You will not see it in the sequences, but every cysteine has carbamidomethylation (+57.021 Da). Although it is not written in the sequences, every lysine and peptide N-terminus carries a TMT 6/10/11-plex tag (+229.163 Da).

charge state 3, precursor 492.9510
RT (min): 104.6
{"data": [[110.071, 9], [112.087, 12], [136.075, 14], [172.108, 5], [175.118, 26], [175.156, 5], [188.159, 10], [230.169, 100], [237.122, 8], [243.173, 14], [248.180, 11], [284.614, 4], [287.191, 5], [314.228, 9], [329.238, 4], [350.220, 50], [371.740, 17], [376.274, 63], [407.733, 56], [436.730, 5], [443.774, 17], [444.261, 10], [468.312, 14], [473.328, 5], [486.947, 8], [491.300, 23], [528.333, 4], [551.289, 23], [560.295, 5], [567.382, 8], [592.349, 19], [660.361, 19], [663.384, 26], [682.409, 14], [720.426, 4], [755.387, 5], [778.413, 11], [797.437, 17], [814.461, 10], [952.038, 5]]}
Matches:
1) VRVDDATDK (very high, 99%)
Molecular formula: C57[13C]8H111N15[15N]2O21 | Theoretical neutral mass: 1475.8350 Da | Error: -2.6 ppm | Explained intensity: 70% | Bonds covered: 7 of 8 | Precursor neutral mass: 1475.831 Da | Order taken from the database: V3-D4
Peak labels:
- 112.087: imm R-NH3
- 230.169: whole tag
- 243.173: b2++
- 329.238: b1+
- 350.220: b4++
- 376.274: y1+
- 407.733: b5++
- 468.312: b2-NH3+
- 486.947: parent-H2O+++
- 491.300: y2+
- 551.289: b8++
- 567.382: b3-NH3+
- 592.349: y3+
- 663.384: y4+
- 682.409: b4-NH3+
- 778.413: y5+
- 797.437: b5-NH3+
- 814.461: b5+

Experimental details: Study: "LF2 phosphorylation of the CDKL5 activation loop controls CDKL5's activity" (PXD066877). Material from Chlamydomonas reinhardtii was analysed. Sample conditions: method: TMT 6-plex, Q Exactive Plus. Proteolysis was carried out with trypsin. Fragmentation used: HCD.